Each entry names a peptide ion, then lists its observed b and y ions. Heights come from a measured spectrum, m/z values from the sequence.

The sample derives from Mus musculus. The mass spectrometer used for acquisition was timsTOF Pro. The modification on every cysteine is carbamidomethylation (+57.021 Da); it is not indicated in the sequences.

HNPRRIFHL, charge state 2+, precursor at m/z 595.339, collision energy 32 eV
* mz[349.162]=42 = b(3)
* mz[416.229]=30 = y(3)
* mz[505.263]=100 = b(4)
* mz[529.313]=50 = y(4)
* mz[661.364]=43 = b(5)
* mz[685.414]=32 = y(5)
* mz[774.448]=44 = b(6)
* mz[841.516]=59 = y(6)
* mz[921.517]=41 = b(7)
* mz[938.568]=49 = y(7)
* mz[1052.611]=45 = y(8)
* mz[1058.575]=32 = b(8)

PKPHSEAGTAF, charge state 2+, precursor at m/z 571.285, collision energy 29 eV
* mz[338.171]=64 = y(3)
* mz[460.267]=28 = b(4)
* mz[547.299]=9 = b(5)
* mz[595.272]=83 = y(6)
* mz[676.341]=75 = b(6)
* mz[682.304]=53 = y(7)
* mz[747.378]=89 = b(7)
* mz[804.400]=78 = b(8)
* mz[819.363]=17 = y(8)
* mz[905.448]=38 = b(9)
* mz[916.416]=100 = y(9)
* mz[976.485]=79 = b(10)
* mz[1044.511]=51 = y(10)

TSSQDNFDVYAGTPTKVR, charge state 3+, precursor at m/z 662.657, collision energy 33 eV
* mz[496.780]=32 = y(9)²⁺
* mz[519.205]=21 = b(5)
* mz[546.314]=53 = y(10)²⁺
* mz[600.383]=48 = y(5)
* mz[603.828]=100 = y(11)²⁺
* mz[677.362]=36 = y(12)²⁺
* mz[701.430]=21 = y(6)
* mz[734.383]=27 = y(13)²⁺
* mz[758.452]=6 = y(7)
* mz[791.897]=29 = y(14)²⁺
* mz[829.489]=38 = y(8)
* mz[855.926]=33 = y(15)²⁺
* mz[895.343]=51 = b(8)
* mz[899.442]=81 = y(16)²⁺
* mz[942.958]=27 = y(17)²⁺
* mz[992.552]=30 = y(9)
* mz[1091.621]=38 = y(10)

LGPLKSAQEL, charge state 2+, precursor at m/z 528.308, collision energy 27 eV
* mz[381.250]=9 = b(4)
* mz[389.203]=15 = y(3)
* mz[460.240]=20 = y(4)
* mz[509.345]=21 = b(5)
* mz[547.272]=13 = y(5)
* mz[596.377]=13 = b(6)
* mz[667.414]=32 = b(7)
* mz[675.367]=49 = y(6)
* mz[788.451]=33 = y(7)
* mz[795.472]=100 = b(8)
* mz[885.504]=39 = y(8)
* mz[924.515]=65 = b(9)
* mz[942.525]=73 = y(9)

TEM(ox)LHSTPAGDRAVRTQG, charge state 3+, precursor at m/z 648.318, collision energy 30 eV
* mz[491.217]=12 = b(4)
* mz[492.726]=83 = b(9)²⁺
* mz[564.299]=78 = y(11)²⁺
* mz[614.823]=30 = y(12)²⁺
* mz[628.276]=66 = b(5)
* mz[631.352]=40 = y(6)
* mz[658.339]=96 = y(13)²⁺
* mz[726.869]=88 = y(14)²⁺
* mz[816.356]=59 = b(7)
* mz[856.928]=100 = y(16)²⁺
* mz[934.458]=100 = b(17)²⁺

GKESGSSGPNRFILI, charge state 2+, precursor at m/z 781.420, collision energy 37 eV
* mz[315.166]=74 = b(3)
* mz[358.270]=65 = y(3)
* mz[402.198]=71 = b(4)
* mz[459.220]=59 = b(5)
* mz[505.338]=53 = y(4)
* mz[546.252]=53 = b(6)
* mz[633.284]=9 = b(7)
* mz[661.440]=82 = y(5)
* mz[690.305]=67 = b(8)
* mz[775.482]=33 = y(6)
* mz[787.358]=44 = b(9)
* mz[872.535]=100 = y(7)
* mz[901.401]=57 = b(10)
* mz[929.557]=53 = y(8)
* mz[1016.589]=39 = y(9)
* mz[1057.502]=29 = b(11)
* mz[1103.621]=50 = y(10)

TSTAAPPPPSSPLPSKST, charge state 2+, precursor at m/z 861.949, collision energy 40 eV
* mz[361.172]=43 = b(4)
* mz[432.209]=100 = b(5)
* mz[519.277]=73 = y(5)
* mz[529.262]=39 = b(6)
* mz[626.314]=54 = b(7)
* mz[816.446]=50 = y(8)
* mz[1000.531]=9 = y(10)
* mz[1097.584]=50 = y(11)

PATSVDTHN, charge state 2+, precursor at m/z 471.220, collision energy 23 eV
* mz[371.167]=61 = y(3)
* mz[486.194]=100 = y(4)
* mz[571.272]=47 = b(6)
* mz[585.263]=95 = y(5)
* mz[672.295]=49 = y(6)
* mz[672.320]=9 = b(7)
* mz[773.342]=39 = y(7)
* mz[844.380]=9 = y(8)

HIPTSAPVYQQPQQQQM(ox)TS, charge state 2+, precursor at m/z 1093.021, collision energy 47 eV
* mz[354.133]=25 = y(3)
* mz[482.192]=100 = y(4)
* mz[536.283]=21 = b(5)
* mz[607.320]=37 = b(6)
* mz[610.250]=35 = y(5)
* mz[803.441]=34 = b(8)
* mz[963.420]=32 = y(8)
* mz[966.504]=18 = b(9)
* mz[1091.479]=32 = y(9)
* mz[1094.563]=6 = b(10)

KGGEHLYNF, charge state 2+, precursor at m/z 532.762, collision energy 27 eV
* mz[372.188]=35 = b(4)
* mz[443.193]=40 = y(3)
* mz[509.247]=46 = b(5)
* mz[556.277]=42 = y(4)
* mz[622.331]=100 = b(6)
* mz[785.394]=32 = b(7)
* mz[879.400]=26 = y(7)
* mz[899.437]=12 = b(8)
* mz[936.421]=58 = y(8)